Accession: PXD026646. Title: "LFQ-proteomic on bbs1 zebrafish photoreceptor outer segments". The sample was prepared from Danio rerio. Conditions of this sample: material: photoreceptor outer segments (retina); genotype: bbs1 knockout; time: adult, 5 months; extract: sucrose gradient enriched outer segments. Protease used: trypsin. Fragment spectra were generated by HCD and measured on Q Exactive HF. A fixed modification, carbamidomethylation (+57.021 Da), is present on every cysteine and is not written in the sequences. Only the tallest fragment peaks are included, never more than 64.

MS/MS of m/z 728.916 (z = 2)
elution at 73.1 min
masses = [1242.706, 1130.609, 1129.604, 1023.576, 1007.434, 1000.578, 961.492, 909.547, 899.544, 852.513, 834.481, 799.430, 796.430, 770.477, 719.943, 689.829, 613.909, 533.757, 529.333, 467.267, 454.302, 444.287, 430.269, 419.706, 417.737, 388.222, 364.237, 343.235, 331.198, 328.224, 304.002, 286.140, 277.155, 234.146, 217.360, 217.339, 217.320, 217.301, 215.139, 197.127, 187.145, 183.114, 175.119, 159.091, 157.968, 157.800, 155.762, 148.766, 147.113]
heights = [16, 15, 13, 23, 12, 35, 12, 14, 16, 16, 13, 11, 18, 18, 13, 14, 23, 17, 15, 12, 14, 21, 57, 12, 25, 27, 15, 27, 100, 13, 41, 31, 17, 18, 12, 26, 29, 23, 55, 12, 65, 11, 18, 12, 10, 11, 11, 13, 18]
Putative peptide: TILETELQVPVSK
Posterior probability: 0.99
Close rivals: nothing close
Modified residues: none
Theoretical neutral mass: 1455.8185 Da
Explained intensity: 33%
Bond coverage: 8 of 12
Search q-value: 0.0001
Protein match: FAS-associated factor 1 (faf1, B0UXY9)
Location: 153-165
Taxon: Danio rerio
Precursor neutral mass: 1455.817 Da
Marked peaks: {"147.113": "y1", "187.145": "a2", "197.127": "b2-H2O", "215.139": "b2", "234.146": "y2", "328.224": "b3", "430.269": "y4", "529.333": "y5", "770.477": "y7", "1000.578": "y9", "1129.604": "y10", "1130.609": "y10 M+1", "1242.706": "y11"}